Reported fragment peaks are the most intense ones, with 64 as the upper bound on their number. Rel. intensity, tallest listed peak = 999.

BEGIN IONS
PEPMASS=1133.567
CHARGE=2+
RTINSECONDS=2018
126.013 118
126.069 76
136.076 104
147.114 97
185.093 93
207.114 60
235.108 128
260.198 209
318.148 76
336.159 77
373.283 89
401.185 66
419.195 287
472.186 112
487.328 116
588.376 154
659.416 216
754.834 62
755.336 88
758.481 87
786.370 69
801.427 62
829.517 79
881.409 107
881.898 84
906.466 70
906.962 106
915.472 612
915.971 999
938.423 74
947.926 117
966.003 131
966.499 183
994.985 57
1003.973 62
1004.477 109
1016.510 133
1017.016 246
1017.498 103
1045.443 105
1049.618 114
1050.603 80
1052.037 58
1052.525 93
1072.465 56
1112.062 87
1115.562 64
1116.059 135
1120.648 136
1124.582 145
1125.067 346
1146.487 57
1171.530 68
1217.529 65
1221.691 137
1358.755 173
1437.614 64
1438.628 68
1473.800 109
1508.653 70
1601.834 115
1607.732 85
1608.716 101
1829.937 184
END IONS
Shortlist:
1) YATTPMGADHTAGYAVATNILK, 0.99
Elemental formula: C100H156N26O32S
Calculated monoisotopic mass: 2265.1100 Da
Share of listed intensity explained: 83%
Cleavages seen: 18 of 21
Protein match: Aldehyde ferredoxin oxidoreductase (C3Y92_00790, A0A4V0YQC8)
Measured neutral mass: 2265.119 Da
Specificity: one end was not made by the enzyme
Explained peaks: 147.114: y1, 260.198: y2, 373.283: y3, 487.328: y4, 588.376: y5, 659.416: y6, 758.481: y7, 829.517: y8, 1049.618: y10, 1120.648: y11, 1221.691: y12, 1358.755: y13, 1473.800: y14, 1601.834: y16, 801.427: y16^2, 1829.937: y18, 915.472: y18^2, 966.003: y19^2, 1016.510: y20^2, 1052.037: y21^2, 235.108: b2, 336.159: b3, 1045.443: b10, 1146.487: b11, 1217.529: b12, 1437.614: b14, 1508.653: b15, 754.834: b15^2, 1607.732: b16, 1003.973: b20^2, 906.466: y18-H2O^2, 906.962: y18-NH3^2, 318.148: b3-H2O, 419.195: b4-H2O, 881.409: b18-H2O^2, 938.423: b19-H2O^2, 994.985: b20-H2O^2, 207.114: a2, 1124.582: prec-H2O^2, 1125.067: prec-NH3^2, 472.186: int. PMGAD, 136.076: Y immonium, 755.336: b15^2+i, 915.971: y18^2+i, 966.499: y19^2+i, 1004.477: b20^2+i, 1017.016: y20^2+i, 1438.628: b14+i

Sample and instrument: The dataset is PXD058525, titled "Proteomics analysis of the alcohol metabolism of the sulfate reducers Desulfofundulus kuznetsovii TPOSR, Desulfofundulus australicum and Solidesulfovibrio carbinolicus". The digest was prepared with trypsin. Instrument used: Orbitrap Exploris 480. Fragmentation used: HCD.